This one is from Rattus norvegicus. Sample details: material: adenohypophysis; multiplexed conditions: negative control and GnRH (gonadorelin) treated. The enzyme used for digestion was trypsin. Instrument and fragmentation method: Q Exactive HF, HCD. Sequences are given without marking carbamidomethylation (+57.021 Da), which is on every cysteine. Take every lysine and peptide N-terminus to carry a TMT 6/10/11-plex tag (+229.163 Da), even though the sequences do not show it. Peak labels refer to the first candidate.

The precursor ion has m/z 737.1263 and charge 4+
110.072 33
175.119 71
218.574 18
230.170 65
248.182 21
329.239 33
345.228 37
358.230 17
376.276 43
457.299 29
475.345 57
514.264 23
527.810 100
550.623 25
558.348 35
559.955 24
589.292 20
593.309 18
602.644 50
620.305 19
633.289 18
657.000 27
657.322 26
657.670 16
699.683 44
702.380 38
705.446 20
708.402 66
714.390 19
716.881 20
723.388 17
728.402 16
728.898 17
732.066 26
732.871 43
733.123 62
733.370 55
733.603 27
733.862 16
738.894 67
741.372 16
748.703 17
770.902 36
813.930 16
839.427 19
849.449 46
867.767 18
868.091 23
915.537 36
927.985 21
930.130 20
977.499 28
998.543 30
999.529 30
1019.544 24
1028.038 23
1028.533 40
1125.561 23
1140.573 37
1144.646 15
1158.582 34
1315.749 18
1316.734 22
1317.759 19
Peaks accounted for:
ion	m/z
imm. H	110.072
y1	175.119
intact tag	230.170
y3	345.228
b9+++	514.264
b10+++	559.955
y5	589.292
b11+++	602.644
b3	633.289
b12+++	657.000
b13+++	699.683
y6	702.380
parent-NH3++++	732.871
parent-NH3++++ 13C	733.123
parent-NH3++++ 13C2	733.370
b14+++	748.703
b9++	770.902
b10++	839.427
y7	849.449
b17+++	867.767
y8	977.499
y9	1140.573
Putative peptide: DCQLNAHKDHQYQFLEDAVR [confident, 99%]
Formula: C122[13C]8H199N35[15N]2O39S; Calculated mass: 2944.4656 Da; Explained intensity: 41%; Bonds covered: 10 of 19; Residues whose order the peaks leave open: D1-Q3, L4-D9, E16-D17, A18-V19
Probably mixed in: VQTPEVDVK/2 at m/z 736.94, with y1 376.276, b2 457.299, y2 475.345, b3 558.348, y6 915.537, b7 998.543, y8 1144.646